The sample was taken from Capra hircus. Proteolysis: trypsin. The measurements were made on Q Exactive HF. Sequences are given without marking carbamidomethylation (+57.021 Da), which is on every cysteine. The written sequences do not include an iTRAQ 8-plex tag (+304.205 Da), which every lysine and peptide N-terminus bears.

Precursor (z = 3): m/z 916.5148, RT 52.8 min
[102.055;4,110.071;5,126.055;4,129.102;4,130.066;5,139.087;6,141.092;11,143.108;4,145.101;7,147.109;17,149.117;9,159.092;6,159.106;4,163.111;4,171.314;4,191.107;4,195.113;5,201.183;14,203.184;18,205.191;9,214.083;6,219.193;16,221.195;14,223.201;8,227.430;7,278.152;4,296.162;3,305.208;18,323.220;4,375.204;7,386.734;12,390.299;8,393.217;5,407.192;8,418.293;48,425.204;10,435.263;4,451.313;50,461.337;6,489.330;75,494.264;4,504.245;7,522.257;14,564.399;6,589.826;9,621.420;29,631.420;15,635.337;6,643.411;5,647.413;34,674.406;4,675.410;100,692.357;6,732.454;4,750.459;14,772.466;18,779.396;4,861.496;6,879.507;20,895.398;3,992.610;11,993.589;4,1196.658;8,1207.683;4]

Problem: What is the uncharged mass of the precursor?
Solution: Computed: 2746.523 Da. Method: (m/z − 1.00728) × 3.

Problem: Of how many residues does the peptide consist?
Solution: It has 21 residues.

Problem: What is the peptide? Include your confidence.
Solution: IAWPPPTELGSSGSALEEGIK
Estimated probability: 90%

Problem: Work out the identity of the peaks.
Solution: [(102.055, "imm E"), (159.092, "imm W"), (195.113, "PP internal"), (390.299, "a1"), (418.293, "b1"), (451.313, "y1"), (461.337, "a2"), (489.330, "b2"), (564.399, "y2"), (621.420, "y3"), (635.337, "PPPTEL internal"), (647.413, "a3"), (675.410, "b3"), (732.454, "y4-H2O"), (750.459, "y4"), (772.466, "b4"), (861.496, "y5-H2O"), (879.507, "y5"), (992.610, "y6"), (1196.658, "b8"), (1207.683, "y9")]

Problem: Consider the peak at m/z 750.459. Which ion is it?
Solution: The annotation at m/z 750.459 is y4, which stands for the last 4 residues (EGIK), charge 1+.

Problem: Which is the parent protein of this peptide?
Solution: LIM domain and actin binding 1 (LIMA1, A0A452G7A1), residues 530 to 550; it is shared, with other genes numbering 1.